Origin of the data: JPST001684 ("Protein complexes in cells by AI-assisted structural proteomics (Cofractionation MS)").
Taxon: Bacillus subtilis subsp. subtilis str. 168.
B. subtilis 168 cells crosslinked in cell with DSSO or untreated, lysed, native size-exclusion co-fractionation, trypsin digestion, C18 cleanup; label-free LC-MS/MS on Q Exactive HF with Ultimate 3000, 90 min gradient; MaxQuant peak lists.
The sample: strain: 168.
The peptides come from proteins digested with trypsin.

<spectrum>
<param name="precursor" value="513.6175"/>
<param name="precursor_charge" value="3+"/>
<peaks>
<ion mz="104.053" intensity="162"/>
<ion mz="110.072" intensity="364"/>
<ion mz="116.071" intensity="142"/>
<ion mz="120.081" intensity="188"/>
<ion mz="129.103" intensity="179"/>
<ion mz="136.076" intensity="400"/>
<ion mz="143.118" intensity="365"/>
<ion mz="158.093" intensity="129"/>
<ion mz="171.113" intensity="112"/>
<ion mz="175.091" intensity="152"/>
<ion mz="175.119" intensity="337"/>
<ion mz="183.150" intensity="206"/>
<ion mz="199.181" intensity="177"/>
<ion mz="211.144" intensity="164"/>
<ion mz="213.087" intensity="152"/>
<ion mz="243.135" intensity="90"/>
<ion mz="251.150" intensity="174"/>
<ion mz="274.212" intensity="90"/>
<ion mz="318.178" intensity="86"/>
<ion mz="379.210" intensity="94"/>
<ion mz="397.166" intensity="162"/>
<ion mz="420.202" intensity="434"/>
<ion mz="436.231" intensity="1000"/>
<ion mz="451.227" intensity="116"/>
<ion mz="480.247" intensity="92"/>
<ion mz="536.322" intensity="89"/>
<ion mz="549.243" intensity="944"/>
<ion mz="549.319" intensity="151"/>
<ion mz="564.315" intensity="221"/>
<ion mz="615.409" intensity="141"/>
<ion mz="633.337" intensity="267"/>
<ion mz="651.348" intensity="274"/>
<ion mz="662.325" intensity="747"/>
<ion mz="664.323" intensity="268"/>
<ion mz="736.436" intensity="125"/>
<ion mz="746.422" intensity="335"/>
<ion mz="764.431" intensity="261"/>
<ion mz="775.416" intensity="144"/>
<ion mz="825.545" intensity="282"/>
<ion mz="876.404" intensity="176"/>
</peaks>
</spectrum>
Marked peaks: 104.053 -> immonium M, 110.072 -> immonium H, 158.093 -> y1-NH3, 175.119 -> y1, 243.135 -> IE internal, 251.150 -> LH internal, 379.210 -> y6-H2O++, 420.202 -> y3, 451.227 -> b4, 536.322 -> a5, 549.243 -> y4, 564.315 -> b5, 633.337 -> b6-H2O, 651.348 -> b6, 662.325 -> y5, 736.436 -> a7, 746.422 -> b7-H2O, 764.431 -> b7, 775.416 -> y6
Top hit: GE[Methyl]LHLSILIENMR (probable)
Molecular formula: C67H115N19O20S
Calculated monoisotopic mass: 1537.8286 Da
Precursor mass error: +1.3 ppm
Backbone bonds with an ion: 8 of 12
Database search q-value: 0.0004
From protein: Large ribosomal subunit assembly factor BipA (bipA, O07631)
Species: Bacillus subtilis
Order taken from the database: G1-H4, N11-M12